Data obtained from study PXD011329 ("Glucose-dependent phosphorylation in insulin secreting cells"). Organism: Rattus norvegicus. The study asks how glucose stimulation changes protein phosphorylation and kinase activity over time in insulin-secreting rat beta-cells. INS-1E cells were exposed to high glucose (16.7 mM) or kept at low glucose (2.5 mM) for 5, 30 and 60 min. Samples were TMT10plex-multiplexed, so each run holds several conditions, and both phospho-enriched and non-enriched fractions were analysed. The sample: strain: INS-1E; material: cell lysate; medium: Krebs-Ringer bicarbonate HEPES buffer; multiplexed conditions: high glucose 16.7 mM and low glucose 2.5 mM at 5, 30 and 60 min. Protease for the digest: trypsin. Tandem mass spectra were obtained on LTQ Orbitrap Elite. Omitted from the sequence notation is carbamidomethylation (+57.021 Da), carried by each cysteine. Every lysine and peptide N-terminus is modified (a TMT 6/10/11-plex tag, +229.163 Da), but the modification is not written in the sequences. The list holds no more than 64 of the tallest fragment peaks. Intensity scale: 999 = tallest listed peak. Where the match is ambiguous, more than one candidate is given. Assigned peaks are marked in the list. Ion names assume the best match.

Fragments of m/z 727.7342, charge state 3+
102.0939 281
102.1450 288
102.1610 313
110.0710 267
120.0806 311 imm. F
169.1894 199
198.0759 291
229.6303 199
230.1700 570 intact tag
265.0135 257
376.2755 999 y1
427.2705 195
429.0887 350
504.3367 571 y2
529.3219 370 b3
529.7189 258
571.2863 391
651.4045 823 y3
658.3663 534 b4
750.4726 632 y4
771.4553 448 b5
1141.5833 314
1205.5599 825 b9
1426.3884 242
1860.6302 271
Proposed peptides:
1) ALDELM(+15.99)DGDIIVFQK, probability 99%
Modified residues: oxidation on M6 | Calculated mass: 2180.1805 Da | Backbone bonds with an ion: 8 of 14 | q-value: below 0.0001 | Protein match: Ubiquitin carboxyl-terminal hydrolase 7 (Usp7, Q4VSI4) | Residues: 757-771 | Neutral mass: 2180.181 Da | Stretches of unproven order: A1-D3, M6-D9